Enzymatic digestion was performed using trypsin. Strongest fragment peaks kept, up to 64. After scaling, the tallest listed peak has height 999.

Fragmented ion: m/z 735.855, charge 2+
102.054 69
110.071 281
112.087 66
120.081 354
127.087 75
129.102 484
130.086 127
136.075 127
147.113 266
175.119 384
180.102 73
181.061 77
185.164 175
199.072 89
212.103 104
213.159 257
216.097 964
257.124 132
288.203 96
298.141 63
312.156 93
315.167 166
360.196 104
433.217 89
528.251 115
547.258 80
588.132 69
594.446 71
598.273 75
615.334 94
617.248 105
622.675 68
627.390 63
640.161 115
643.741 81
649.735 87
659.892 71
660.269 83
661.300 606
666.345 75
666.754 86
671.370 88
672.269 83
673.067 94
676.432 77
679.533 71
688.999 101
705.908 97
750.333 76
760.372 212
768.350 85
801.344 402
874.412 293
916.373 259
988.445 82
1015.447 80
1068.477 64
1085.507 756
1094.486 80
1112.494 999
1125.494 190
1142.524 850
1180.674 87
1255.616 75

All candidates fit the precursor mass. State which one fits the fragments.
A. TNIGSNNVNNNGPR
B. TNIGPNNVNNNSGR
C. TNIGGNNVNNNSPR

B

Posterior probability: 0.99
Assigned peaks:
y1 +R: 175.119
y4 +NSG: 433.217
y5 +N: 547.258
y6 +N: 661.300
y7 +V: 760.372
y8 +N: 874.412
y9 +N: 988.445
y10 +P: 1085.507
y11 +G: 1142.524
y12 +I: 1255.616
b2 +TN: 216.097
y10-NH3: 1068.477
y11-NH3: 1125.494
b2-NH3: 199.072
b3-NH3: 312.156
int. PN: 212.103
Imm-R-NH3: 112.087